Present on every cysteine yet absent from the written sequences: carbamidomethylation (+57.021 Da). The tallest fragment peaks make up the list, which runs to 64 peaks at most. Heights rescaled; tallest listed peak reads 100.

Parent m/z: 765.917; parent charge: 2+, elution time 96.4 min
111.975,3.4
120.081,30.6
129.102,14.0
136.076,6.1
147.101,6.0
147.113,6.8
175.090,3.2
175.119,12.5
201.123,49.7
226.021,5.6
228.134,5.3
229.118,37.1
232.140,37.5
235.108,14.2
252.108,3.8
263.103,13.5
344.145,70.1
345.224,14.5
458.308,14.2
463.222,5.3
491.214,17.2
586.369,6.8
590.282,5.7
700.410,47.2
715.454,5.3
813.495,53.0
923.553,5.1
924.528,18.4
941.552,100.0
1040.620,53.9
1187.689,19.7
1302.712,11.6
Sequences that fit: {"DLDFVQLNQLIGR": 0.99}
Mods: none | Elemental formula: C68H111N19O21 | Monoisotopic mass: 1529.8202 Da | Matched intensity: 92% | Taxon: Solanum lycopersicum | Observed mass: 1529.819 Da
Peaks accounted for:
120.081  Imm-F
175.119  y1
201.123  a2
228.134  int. VQ
229.118  b2
232.140  y2
235.108  int. DF-CO
263.103  int. DF
344.145  b3
345.224  y3
458.308  y4
463.222  a4
491.214  b4
586.369  y5
590.282  b5
700.410  y6
813.495  y7
924.528  y8-NH3
941.552  y8
1040.620  y9
1187.689  y10
1302.712  y11

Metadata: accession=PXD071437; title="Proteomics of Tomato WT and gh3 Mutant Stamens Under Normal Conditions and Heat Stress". Sampled organism(s): Solanum lycopersicum. Conditions of this sample: strain: Micro-Tom; material: stamens from 10 mm floral buds. The proteins were cleaved with trypsin. Instrument for these spectra: Q Exactive.